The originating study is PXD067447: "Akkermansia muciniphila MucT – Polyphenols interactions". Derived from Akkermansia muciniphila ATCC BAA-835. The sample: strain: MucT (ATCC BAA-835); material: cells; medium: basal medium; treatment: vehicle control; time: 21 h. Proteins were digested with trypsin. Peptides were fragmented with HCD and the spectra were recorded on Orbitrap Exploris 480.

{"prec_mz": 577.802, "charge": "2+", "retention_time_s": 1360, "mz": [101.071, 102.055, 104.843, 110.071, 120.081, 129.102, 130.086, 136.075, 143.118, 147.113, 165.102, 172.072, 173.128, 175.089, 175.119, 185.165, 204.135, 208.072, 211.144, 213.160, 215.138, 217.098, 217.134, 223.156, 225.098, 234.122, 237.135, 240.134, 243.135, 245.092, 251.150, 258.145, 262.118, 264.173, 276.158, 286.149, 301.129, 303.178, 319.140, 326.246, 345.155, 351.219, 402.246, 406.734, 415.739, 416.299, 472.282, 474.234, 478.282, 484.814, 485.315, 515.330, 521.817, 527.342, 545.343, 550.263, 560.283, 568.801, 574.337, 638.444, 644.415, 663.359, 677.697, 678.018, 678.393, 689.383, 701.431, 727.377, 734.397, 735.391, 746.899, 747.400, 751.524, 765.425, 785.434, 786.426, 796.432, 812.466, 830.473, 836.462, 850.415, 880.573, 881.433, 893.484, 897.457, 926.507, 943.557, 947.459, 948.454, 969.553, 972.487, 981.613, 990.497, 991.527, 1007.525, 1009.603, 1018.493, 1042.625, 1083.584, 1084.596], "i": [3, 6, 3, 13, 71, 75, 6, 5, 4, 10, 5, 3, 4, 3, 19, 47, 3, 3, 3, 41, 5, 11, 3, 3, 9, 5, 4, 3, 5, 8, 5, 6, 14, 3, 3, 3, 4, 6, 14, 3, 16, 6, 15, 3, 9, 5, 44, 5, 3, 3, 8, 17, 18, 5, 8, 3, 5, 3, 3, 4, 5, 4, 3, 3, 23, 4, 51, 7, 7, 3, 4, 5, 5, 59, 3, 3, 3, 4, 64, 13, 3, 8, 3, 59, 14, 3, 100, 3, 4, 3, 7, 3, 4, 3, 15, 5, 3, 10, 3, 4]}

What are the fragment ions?
175.12: y1 | 303.18: y2 | 402.25: y3 | 515.33: y4 | 678.39: y5 | 765.43: y6 | 836.46: y7 | 893.48: y8 | 1007.53: y9 | 262.12: b2 | 319.14: b3 | 286.15: y2-NH3 | 990.50: y9-NH3 | 245.09: b2-NH3 | 301.13: b3-H2O | 234.12: a2 | 568.80: p-H2O++ | 101.07: Q immonium | 120.08: F immonium | 136.08: Y immonium

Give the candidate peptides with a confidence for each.
FNGASYIVQR - 99%
Apparently also in the isolation window: IVIEGVEKLR/2 at m/z 578.36, with 213.16: b2 | 326.25: b3 | 416.30: y3 | 545.34: y4 | 701.43: y6 | 830.47: y7 | 943.56: y8 | 1042.63: y9